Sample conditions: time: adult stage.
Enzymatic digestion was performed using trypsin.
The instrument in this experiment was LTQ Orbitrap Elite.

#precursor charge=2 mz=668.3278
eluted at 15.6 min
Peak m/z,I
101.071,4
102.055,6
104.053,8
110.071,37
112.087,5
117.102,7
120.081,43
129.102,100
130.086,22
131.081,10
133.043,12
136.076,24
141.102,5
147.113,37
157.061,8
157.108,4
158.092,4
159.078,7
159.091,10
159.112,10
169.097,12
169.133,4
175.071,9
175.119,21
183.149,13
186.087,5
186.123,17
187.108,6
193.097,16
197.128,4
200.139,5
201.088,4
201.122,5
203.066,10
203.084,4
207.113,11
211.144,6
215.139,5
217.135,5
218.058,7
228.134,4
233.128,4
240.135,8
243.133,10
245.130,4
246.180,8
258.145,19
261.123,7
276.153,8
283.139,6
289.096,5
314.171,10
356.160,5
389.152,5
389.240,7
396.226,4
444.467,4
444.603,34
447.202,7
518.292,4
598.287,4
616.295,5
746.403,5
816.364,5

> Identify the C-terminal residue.
Lysine, K.

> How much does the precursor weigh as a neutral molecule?
The value is 1334.641 Da, the product of (m/z − 1.00728) and 2.

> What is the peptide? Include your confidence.
SDDGKLEAMLEK
Estimated confidence: 0.99

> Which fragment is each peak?
y1 +K = 147.113, y2 +E = 276.153, y3 +L = 389.240, b2 +SD = 203.066, b6 = 616.295, b8 +EA = 816.364, y1-H2O = 129.102, y1-NH3 = 130.086, y2-H2O = 258.145, b6-H2O = 598.287, a2 = 175.071, immonium E = 102.055, immonium M = 104.053

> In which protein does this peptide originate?
Myoglobin (CLF_111409, G7YUT9, Clonorchis sinensis), residues 34 to 45.

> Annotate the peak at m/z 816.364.
The peak at m/z 816.364 is b8: the first 8 residues (SDDGKLEA), charge 1+.

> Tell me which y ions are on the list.
y1, y2 and y3.

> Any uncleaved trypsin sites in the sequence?
Missed cleavage count: 1; located after K5.